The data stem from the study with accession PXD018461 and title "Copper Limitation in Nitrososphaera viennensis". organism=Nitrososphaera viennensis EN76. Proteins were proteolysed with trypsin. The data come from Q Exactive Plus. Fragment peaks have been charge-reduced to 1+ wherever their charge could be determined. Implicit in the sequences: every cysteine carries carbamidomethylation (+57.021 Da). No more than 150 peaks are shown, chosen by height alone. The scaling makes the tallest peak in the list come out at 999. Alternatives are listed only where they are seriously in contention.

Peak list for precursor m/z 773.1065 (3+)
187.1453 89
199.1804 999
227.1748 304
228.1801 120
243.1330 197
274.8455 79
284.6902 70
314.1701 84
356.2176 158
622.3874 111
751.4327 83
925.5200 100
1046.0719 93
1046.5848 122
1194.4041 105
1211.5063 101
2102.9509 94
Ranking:
* LLELATDRELVEIAEYIAKK - tentative
Precursor neutral mass: 2316.298 Da
Fragment annotation:
  622.3874 y5
  751.4327 y6
  1046.0719 y18++
  227.1748 b2
  356.2176 b3
  199.1804 a2
  243.1330 internal-LE
  314.1701 internal-ELA
  228.1801 b2 isotope